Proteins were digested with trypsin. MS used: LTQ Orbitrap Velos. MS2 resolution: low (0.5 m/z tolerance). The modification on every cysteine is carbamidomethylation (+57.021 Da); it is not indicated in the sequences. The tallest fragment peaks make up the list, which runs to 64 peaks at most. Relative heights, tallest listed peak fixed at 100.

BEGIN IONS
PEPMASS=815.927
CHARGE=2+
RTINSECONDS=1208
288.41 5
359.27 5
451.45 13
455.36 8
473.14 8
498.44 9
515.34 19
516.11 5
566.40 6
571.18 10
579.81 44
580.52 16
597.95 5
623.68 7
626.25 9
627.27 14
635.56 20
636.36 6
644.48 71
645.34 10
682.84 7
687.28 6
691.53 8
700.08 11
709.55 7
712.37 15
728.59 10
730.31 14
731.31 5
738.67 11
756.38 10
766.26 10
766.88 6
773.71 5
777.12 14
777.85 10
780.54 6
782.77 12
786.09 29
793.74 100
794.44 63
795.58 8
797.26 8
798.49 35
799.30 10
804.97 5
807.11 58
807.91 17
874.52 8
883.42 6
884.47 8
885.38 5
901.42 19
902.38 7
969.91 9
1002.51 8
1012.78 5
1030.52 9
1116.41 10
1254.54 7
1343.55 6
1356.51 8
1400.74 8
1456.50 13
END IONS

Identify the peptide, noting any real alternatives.
TLEEKEQEEARLR
Posterior probability: 0.99
Alternative assignments: none

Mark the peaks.
- 644.48: y5 or y10++
- 807.11: parent-H2O++
- 579.81: y9++
- 515.34: y4
- 901.42: y7
- 712.37: b6-H2O
- 627.27: y5-NH3
- 730.31: b6
- 451.45: y7++
- 1116.41: b9
- 756.38: y6-NH3 or y12-H2O++
- 626.25: y5-H2O
- 1030.52: y8
- 884.47: y7-NH3
- 473.14: b4
- 902.38: y7 iso1
- 883.42: y7-H2O
- 1343.55: b11
- 885.38: y7-NH3 iso1
- 731.31: b6 iso1

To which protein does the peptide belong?
Probable ATP-dependent RNA helicase DDX23 (DDX23, Q9BUQ8), residues 329 to 341.

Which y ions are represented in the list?
y4, y7, y8 and y9.